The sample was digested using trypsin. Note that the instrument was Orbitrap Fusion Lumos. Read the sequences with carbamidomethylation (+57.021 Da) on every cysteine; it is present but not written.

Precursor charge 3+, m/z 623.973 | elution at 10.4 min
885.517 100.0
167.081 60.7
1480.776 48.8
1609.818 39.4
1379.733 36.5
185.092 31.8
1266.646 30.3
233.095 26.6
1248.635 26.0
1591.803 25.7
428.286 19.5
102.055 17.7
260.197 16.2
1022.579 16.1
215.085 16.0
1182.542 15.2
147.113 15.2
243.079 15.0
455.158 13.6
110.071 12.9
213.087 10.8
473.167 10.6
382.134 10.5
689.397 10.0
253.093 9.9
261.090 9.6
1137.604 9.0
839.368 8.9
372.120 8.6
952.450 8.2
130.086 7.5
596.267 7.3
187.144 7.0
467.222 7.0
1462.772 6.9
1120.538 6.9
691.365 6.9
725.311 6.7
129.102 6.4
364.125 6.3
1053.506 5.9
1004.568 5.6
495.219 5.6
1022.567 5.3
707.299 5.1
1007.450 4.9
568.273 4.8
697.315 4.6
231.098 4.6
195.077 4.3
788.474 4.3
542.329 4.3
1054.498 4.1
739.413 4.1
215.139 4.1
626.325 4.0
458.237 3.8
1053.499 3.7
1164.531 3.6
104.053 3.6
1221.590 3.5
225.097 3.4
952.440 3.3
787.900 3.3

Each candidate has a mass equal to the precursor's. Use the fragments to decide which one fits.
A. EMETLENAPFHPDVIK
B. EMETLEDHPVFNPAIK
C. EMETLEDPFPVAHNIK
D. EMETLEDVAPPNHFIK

The answer is B.

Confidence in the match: 99%
Peaks accounted for: 147.113 [y1] | 260.197 [y2] | 428.286 [y4] | 542.329 [y5] | 689.397 [y6] | 885.517 [y8] | 1022.579 [y9] | 1137.604 [y10] | 1266.646 [y11] | 1379.733 [y12] | 1480.776 [y13] | 1609.818 [y14] | 261.090 [b2] | 129.102 [y1-H2O] | 130.086 [y1-NH3] | 1248.635 [y11-H2O] | 1462.772 [y13-H2O] | 1591.803 [y14-H2O] | 243.079 [b2-H2O] | 372.120 [b3-H2O] | 473.167 [b4-H2O] | 102.055 [a1] | 233.095 [a2] | 187.144 [internal TL-CO] | 213.087 [internal ET-H2O] | 215.139 [internal TL] | 225.097 [internal DH-CO] | 231.098 [internal ET] | 253.093 [internal DH] | 364.125 [internal EDH-H2O] | 382.134 [internal EDH] | 458.237 [internal PVFN] | 495.219 [internal LEDH] | 626.325 [internal PVFNPA] | 104.053 [immonium M] | 110.071 [immonium H]